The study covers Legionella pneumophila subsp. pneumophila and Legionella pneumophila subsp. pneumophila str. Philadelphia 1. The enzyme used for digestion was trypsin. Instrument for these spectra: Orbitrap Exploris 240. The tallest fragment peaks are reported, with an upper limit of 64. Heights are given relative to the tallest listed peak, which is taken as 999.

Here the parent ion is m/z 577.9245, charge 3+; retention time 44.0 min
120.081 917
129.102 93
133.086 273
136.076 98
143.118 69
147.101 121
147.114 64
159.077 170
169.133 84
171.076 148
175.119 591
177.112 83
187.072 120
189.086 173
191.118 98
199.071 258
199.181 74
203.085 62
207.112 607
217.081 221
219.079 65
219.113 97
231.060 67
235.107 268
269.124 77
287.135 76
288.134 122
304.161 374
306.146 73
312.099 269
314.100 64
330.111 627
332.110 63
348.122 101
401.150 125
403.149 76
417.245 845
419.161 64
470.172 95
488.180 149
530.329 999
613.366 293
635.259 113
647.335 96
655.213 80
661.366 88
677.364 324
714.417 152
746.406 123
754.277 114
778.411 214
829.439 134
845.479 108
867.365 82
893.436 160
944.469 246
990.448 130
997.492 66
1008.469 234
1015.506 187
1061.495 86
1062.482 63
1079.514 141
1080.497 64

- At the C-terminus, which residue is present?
  Arginine (R)

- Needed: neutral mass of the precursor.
  The value is 1730.752 Da, the product of (m/z − 1.00728) and 3.

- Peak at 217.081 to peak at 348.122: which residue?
  Taking the difference yields 131.041, in agreement with methionine (M), residue mass 131.040.

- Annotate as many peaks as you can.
  530.329 y4
120.081 imm. F
417.245 y3
330.111 b3-H2O
207.112 internal SF-CO
175.119 y1
304.161 y2
677.364 y5
613.366 y5-CH4SO
235.107 internal SF
199.071 b2-H2O
944.469 y8-CH4SO
1008.469 y8
217.081 b2
778.411 y6
1015.506 y9-CH4SO
189.086 a2
159.077 internal AS
893.436 y7
714.417 y6-CH4SO
488.180 b5-H2O
829.439 y7-CH4SO
990.448 y8-H2O
401.150 b4-H2O
288.134 internal ASF-H2O
187.072 internal AD
348.122 b3
191.118 internal FA-CO
219.113 internal FA
1061.495 y9-H2O
287.135 y2-NH3
306.146 internal ASF
231.060 internal DD
219.079 internal SM
314.100 internal DDT-H2O
419.161 b4
332.110 internal DDT
1062.482 y9-NH3
203.085 internal MA

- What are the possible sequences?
  ESMASFADDTM(+15.99)IIER (0.99)

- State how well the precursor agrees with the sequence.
  The calculated value is m/z 577.9237, and the resulting error is +1.5 ppm.